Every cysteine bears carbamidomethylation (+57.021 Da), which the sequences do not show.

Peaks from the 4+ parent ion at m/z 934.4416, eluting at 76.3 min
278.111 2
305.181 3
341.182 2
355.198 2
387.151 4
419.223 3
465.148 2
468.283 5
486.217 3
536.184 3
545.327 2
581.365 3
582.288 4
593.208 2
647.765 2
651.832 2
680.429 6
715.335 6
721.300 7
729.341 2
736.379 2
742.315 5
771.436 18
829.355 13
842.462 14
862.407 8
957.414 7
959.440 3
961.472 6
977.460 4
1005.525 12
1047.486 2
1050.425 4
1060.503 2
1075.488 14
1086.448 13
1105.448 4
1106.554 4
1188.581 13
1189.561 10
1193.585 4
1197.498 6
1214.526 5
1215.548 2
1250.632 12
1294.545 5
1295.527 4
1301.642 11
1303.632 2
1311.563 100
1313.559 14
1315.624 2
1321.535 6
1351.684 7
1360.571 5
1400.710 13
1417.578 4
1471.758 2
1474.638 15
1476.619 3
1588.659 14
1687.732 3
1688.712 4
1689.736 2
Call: AMM[+15.9949]DAGKPGSIILVASMSGTIVNYPQEQSCYNASK
Certainty: 50%
Could also be: AM[+15.9949]MDAGKPGSIILVASMSGTIVNYPQEQSCYNASK - 45%
The fragments leave the site open.
Measured neutral mass: 3733.737 Da
Fragment ions for the leading candidate:
internal NY	278.11
y3	305.18
internal PGSI	355.20
y4	419.22
b4	465.15
internal PGSII	468.28
b5	536.18
internal PGSIIL	581.37
y5	582.29
b6	593.21
y11-NH3++	647.77
b7	721.30
b15++	736.38
y6	742.32
y7	829.36
y8	957.41
b20-NH3++	959.44
b11	1075.49
y9	1086.45
b12	1188.58
y10-NH3	1197.50
y10	1214.53
y11-NH3	1294.55
b13	1301.64
y11	1311.56
b14	1400.71
b15	1471.76
y12	1474.64
y13	1588.66
y14	1687.73

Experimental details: Origin (species): Sordaria macrospora. Conditions of this sample: strain: R19027 (wild type); genotype: wild type; genome: PRJNA391581; material: mycelium; time: 7 days; medium: BMM liquid medium; method: trypsin digestion, pH 8. The protein sample was treated with trypsin for digestion.